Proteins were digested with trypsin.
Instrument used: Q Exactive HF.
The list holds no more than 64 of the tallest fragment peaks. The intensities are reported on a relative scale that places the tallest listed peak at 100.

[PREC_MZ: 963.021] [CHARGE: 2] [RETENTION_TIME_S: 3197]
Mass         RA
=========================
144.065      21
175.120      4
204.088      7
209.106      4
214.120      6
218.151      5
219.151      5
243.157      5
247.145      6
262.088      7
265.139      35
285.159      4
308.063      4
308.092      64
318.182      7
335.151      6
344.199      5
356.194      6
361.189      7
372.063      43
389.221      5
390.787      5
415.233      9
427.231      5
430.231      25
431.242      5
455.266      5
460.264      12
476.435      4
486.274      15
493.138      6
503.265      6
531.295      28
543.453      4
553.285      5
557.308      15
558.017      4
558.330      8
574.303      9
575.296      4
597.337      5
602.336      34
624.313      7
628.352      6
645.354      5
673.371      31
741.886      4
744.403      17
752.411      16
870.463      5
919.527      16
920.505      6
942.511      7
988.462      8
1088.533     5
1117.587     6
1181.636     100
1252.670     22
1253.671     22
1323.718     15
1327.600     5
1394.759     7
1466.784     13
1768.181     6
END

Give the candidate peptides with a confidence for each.
#1 FVAAAAAAAPAAGGGAAAKPDAK | firm, 99%

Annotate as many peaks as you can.
218.151 y2, 430.231 y4, 558.330 y5, 942.511 y11, 1181.636 y14, 1252.670 y15, 1323.718 y16, 1394.759 y17, 247.145 b2, 318.182 b3, 389.221 b4, 460.264 b5, 531.295 b6, 602.336 b7, 673.371 b8, 744.403 b9, 219.151 a2, 214.120 internal-AAA, 285.159 internal-AAAA, 1253.671 y15 isotope

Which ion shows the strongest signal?
The identity of the m/z 1181.636 peak is y14: the last 14 residues (PAAGGGAAAKPDAK), charge 1+.

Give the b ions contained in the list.
b2, b3, b4, b5, b6, b7, b8 and b9.